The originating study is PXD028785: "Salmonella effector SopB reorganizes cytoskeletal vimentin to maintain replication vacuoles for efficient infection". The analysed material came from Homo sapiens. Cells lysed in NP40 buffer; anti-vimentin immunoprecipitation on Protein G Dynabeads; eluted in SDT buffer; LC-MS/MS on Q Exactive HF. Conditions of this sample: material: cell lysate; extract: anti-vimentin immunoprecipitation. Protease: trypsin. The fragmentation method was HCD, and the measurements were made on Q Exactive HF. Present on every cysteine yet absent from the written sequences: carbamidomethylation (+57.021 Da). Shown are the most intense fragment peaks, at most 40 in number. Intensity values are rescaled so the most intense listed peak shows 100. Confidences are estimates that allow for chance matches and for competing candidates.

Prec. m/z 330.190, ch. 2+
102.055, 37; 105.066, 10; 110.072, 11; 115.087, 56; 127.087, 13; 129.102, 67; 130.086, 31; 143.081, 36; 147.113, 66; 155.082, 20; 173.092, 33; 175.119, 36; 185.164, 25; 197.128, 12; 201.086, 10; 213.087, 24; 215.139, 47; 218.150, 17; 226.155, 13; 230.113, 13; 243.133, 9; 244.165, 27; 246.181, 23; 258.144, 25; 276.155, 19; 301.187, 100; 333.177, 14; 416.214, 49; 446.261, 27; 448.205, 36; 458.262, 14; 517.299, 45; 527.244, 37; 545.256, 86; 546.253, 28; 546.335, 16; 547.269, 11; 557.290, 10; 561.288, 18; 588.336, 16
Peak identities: 147.11 -> y1 +K, 276.16 -> y2 +E, 446.26 -> y4 +GI, 517.30 -> y5 +A, 588.34 -> y6 +A, 143.08 -> b2 +AA, 129.10 -> y1-18, 130.09 -> y1-17, 258.14 -> y2-18, 115.09 -> a2, 102.06 -> E immonium
Interpretation: AAAGIEK (0.95)
Monoisotopic mass: 658.3650 Da
Explained intensity: 36%
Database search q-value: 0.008
From protein: Large ribosomal subunit protein uL11m (MRPL11, Q9Y3B7)
Residues: 93-99
Taxon: Homo sapiens
Residues whose order the peaks leave open: G4-I5